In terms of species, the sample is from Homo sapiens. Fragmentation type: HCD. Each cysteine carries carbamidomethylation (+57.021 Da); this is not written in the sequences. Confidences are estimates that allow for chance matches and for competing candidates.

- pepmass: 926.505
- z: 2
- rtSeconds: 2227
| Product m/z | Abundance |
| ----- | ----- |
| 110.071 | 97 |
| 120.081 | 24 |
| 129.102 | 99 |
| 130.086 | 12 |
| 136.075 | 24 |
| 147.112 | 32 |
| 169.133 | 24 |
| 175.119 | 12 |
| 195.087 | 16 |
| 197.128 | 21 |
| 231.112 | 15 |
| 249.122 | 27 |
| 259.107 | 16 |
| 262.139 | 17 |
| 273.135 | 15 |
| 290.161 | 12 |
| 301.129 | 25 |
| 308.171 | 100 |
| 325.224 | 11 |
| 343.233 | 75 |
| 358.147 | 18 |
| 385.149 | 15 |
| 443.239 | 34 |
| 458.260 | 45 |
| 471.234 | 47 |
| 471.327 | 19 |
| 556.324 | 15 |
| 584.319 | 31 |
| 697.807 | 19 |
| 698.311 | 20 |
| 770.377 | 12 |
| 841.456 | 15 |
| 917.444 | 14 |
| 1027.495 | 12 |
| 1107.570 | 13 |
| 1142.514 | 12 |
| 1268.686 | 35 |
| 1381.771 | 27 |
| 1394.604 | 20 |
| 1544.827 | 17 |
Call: IGHYLGEFSITYKPVK (0.99)
Matched intensity: 78%
Backbone bonds with an ion: 9 of 15
Source protein: Small ribosomal subunit protein uS19 (RPS15, P62841)
Organism: Homo sapiens
Neutral mass: 1850.995 Da
Residues the ladder does not order: I1-G2, G6-E7, S9-Y12, P14-V15
Annotated peaks: 147.112 [y1], 343.233 [y3], 471.327 [y4], 1268.686 [y11], 1381.771 [y12], 1544.827 [y13], 841.456 [y14^2], 308.171 [b3], 471.234 [b4], 584.319 [b5], 770.377 [b7], 917.444 [b8], 129.102 [y1-H2O], 130.086 [y1-NH3], 325.224 [y3-H2O], 290.161 [b3-H2O], 443.239 [a4], 556.324 [a5], 169.133 [internal PV-CO], 195.087 [internal GH], 197.128 [internal PV], 273.135 [internal HY-CO], 301.129 [internal HY], 358.147 [internal GHY], 110.071 [imm. H], 120.081 [imm. F], 136.075 [imm. Y]